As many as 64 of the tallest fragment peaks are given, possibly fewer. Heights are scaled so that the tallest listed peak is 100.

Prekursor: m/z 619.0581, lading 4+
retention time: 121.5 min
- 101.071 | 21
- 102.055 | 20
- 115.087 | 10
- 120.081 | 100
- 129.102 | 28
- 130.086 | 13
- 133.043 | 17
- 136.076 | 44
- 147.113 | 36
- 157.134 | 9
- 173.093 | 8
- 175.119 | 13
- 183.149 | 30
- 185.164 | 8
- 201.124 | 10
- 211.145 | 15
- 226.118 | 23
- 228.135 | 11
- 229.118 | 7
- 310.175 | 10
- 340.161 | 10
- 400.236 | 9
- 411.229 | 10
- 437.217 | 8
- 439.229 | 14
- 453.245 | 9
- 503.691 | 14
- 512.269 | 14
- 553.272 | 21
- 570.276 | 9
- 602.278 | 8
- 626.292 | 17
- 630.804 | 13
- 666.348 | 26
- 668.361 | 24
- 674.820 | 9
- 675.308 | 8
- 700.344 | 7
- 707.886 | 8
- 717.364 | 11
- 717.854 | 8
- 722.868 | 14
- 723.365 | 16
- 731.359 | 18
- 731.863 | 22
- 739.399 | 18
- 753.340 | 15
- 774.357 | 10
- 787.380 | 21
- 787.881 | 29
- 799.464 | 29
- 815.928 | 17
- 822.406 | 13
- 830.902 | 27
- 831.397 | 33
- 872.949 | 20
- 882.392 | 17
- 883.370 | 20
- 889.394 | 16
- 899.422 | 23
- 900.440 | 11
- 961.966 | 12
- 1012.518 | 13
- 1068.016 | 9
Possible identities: unassigned
Neutral mass: 2472.203 Da

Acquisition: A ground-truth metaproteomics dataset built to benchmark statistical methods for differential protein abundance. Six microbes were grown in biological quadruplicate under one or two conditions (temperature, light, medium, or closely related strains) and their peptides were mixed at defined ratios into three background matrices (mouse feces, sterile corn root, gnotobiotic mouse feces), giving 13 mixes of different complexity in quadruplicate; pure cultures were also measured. The peptides come from proteins digested with trypsin. Mass spectrometer: Orbitrap Exploris 480. Fragmentation method: HCD.